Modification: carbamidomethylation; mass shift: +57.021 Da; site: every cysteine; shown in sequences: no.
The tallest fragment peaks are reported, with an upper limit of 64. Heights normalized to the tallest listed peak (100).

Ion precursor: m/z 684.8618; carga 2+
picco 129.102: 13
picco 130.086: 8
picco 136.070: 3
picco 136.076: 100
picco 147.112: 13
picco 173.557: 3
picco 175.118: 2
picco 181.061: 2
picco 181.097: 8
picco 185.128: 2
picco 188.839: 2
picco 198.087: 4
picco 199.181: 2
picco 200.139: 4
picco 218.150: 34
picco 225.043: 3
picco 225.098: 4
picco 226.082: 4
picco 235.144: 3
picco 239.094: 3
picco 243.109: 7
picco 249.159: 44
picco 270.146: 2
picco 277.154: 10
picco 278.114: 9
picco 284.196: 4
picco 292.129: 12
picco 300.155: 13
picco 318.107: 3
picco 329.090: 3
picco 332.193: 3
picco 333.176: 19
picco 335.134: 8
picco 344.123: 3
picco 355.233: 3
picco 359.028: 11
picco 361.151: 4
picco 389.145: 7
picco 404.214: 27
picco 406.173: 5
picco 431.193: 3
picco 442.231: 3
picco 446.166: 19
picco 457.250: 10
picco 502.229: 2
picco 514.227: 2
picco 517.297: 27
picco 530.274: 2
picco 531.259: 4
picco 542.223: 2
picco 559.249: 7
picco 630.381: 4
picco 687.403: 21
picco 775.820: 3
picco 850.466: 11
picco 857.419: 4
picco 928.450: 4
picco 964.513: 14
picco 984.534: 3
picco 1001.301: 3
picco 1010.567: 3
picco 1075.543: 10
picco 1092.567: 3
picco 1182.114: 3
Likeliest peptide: LYQNYGILADAK [firm]
Mods: none
Formula: C63H97N15O19
Calculated mass: 1367.7085 Da
Error: +0.4 ppm
Cleavages seen: 10 of 11
Order not fixed by the main ion series: L1-Y2
Interpreted peaks: 147.112 (y1), 218.150 (y2), 333.176 (y3), 404.214 (y4), 517.297 (y5), 630.381 (y6), 687.403 (y7), 850.466 (y8), 964.513 (y9), 1092.567 (y10), 277.154 (b2), 129.102 (y1-H2O), 130.086 (y1-NH3), 200.139 (y2-H2O), 1075.543 (y10-NH3), 502.229 (b4-NH3), 249.159 (a2), 185.128 (int. LA), 243.109 (int. QN), 278.114 (int. NY), 284.196 (int. GIL), 292.129 (int. YQ), 300.155 (int. LAD), 335.134 (int. NYG), 355.233 (int. GILA), 406.173 (int. YQN), 136.076 (imm(Y))

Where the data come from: Digest: trypsin. Measured on Orbitrap Fusion.